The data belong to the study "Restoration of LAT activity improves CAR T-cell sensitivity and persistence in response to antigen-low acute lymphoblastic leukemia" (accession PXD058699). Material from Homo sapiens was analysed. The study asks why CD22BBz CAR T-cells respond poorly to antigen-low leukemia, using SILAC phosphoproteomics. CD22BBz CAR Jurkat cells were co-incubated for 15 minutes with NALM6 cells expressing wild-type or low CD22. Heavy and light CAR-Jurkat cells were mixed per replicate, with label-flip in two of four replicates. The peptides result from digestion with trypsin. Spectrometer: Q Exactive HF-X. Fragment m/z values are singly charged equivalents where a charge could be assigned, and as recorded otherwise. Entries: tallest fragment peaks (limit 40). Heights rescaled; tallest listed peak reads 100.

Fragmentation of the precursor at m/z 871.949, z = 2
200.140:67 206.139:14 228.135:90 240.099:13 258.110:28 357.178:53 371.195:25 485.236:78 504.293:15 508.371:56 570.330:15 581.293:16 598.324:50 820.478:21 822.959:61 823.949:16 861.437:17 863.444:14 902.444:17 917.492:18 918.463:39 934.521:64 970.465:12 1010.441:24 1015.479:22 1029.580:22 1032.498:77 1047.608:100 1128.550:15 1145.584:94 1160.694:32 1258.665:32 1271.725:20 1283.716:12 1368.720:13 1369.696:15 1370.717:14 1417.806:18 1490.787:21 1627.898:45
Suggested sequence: NLEQILNGGES(+79.97)PK(+4.03)QK(+4.03)
Assignment confidence: 0.99
PTMs: phosphorylation on S11, a SILAC label on K13 and a SILAC label on K15; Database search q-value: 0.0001; Source protein: Striatin-3 (STRN3, Q13033); Location: 219-233; Taxon: Homo sapiens; Observed mass: 1741.883 Da; Residues the ladder does not order: N1-L2, G9-S11, P12-K15
Fragment assignments: 200.140 a2, 228.135 b2, 240.099 internal-EQ-H2O, 258.110 internal-EQ, 357.178 b3, 371.195 internal-LEQ, 485.236 b4, 508.371 y4, 570.330 a5, 581.293 b5-NH3, 598.324 b5, 820.478 y8-H3PO4, 822.959 prec-H3PO4++, 861.437 y7, 863.444 prec-NH3++, 918.463 y8, 934.521 y9-H3PO4, 1015.479 y9-NH3, 1032.498 y9, 1047.608 y10-H3PO4, 1128.550 y10-NH3, 1145.584 y10, 1160.694 y11-H3PO4, 1258.665 y11, 1368.720 y12-H2O, 1369.696 y12-NH3, 1417.806 y13-H3PO4